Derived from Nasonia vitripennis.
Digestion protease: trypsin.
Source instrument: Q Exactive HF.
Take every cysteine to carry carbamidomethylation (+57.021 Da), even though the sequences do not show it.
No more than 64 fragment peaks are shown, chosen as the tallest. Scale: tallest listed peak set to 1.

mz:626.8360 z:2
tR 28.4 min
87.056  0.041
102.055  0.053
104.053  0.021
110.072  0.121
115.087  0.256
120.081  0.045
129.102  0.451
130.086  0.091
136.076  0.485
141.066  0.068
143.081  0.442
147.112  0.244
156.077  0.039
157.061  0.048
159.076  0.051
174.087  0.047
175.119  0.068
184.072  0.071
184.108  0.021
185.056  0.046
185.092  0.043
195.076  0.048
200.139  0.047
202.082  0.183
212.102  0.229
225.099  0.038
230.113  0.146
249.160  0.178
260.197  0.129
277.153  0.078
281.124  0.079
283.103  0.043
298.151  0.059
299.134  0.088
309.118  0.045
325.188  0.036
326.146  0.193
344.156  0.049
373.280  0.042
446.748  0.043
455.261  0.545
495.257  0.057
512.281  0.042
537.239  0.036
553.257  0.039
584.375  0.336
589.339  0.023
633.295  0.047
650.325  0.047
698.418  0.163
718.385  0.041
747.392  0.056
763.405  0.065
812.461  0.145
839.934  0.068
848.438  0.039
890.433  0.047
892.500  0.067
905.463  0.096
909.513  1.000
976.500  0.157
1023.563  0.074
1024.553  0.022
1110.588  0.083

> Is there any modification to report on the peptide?
No modifications to list.

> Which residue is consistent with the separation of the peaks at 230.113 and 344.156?
The gap amounts to 114.043; the matching residue is asparagine (N) at residue mass 114.043.

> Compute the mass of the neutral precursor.
The expression (m/z − 1.00728) × 2 evaluates to 1251.657 Da.

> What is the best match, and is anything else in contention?
- AASNPNNPNLLK [near certain]

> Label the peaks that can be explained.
{"y1": 147.112, "y2": 260.197, "y3": 373.280, "y5": 584.375, "y6": 698.418, "y7": 812.461, "y8": 909.513, "y8^2": 455.261, "y9": 1023.563, "y9^2": 512.281, "y10": 1110.588, "b2": 143.081, "b3": 230.113, "b4": 344.156, "y1-H2O": 129.102, "y1-NH3": 130.086, "y8-NH3^2": 446.748, "b3-H2O": 212.102, "b4-H2O": 326.146, "b6-H2O": 537.239, "a2": 115.087, "AS-H2O internal": 141.066, "AS internal": 159.076, "SN-CO internal": 174.087, "SN-H2O internal": 184.072, "SN internal": 202.082, "SNP-H2O internal": 281.124, "SNP internal": 299.134, "PNL internal": 325.188, "PNNPNL internal": 650.325, "imm(N)": 87.056}

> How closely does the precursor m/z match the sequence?
Expected m/z 626.8359; deviation +0.2 ppm.

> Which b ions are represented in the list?
b2, b3 and b4.

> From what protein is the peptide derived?
Methionine--tRNA ligase, cytoplasmic (100118578, A0A7M7LKN2), residues 3 to 14.